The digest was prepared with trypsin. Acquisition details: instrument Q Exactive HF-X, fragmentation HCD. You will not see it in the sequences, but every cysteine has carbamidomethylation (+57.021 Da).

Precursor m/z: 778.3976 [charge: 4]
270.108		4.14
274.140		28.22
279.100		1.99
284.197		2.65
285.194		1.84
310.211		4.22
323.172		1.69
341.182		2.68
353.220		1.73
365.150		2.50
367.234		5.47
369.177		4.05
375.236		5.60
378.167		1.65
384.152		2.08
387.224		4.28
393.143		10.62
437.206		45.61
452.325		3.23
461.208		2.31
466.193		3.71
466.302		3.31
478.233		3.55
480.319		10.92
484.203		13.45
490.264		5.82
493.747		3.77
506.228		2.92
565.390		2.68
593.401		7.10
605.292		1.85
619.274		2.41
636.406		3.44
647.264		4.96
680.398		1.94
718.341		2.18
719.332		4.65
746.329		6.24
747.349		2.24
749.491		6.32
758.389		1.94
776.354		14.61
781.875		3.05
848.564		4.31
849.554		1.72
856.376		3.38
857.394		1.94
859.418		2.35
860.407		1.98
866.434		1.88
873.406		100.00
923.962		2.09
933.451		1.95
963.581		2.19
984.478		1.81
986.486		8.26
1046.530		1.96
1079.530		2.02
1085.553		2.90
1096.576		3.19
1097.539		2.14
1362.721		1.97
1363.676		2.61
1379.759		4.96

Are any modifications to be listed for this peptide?
Modifications to report: none.

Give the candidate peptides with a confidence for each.
LGIPVIGVVDTNSNPDGVDYVIPGNDDSIR
Est. probability: 0.99

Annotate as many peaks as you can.
int. PDG: 270.11
int. DY: 279.10
b3: 284.20
int. IPV: 310.21
int. GIPV: 367.23
int. PDGV: 369.18
y3: 375.24
int. VDY: 378.17
int. NPDG: 384.15
y8++: 437.21
a5: 452.33
int. PVIGV: 466.30
b5: 480.32
int. PDGVD: 484.20
y4: 490.26
y9++: 493.75
b6: 593.40
y5: 605.29
int. PDGVDY: 647.26
y6: 719.33
b8: 749.49
y7: 776.35
b9: 848.56
y8-NH3: 856.38
y16-H2O++: 857.39
y8: 873.41
b10: 963.58
y9: 986.49
y10: 1085.55
b14-NH3: 1362.72
b14: 1379.76

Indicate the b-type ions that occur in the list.
b3, b5, b6, b8, b9, b10 and b14.

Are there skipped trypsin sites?
No, none.

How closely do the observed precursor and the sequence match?
The calculated value is m/z 778.3965, and the resulting error is +1.5 ppm.